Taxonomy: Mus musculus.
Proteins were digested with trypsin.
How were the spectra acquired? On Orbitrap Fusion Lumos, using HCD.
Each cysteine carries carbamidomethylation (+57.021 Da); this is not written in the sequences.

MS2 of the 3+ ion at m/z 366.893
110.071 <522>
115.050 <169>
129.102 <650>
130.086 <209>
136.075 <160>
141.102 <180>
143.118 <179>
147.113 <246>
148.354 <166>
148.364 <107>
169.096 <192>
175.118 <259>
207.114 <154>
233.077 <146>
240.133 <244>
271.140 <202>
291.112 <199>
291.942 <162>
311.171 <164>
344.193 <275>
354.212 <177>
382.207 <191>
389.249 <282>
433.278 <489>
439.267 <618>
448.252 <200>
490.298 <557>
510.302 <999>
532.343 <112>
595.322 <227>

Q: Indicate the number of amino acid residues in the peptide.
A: 10 residues long.

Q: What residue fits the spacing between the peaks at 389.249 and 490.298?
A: The two peaks differ by 101.049; this matches threonine (T), residue mass 101.048.

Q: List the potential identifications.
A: {"KPAAAAVTK[GG]K": "98%"}

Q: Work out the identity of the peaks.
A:
y1-H2O	129.102
y1-NH3	130.086
y1	147.113
int. PAA	240.133
int. PAAA	311.171
int. PAAAA	382.207
y2	389.249
b5	439.267
y3	490.298
b6	510.302

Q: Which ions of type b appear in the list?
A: b5 and b6.

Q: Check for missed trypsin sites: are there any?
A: Zero.

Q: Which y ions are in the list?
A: y1, y2 and y3.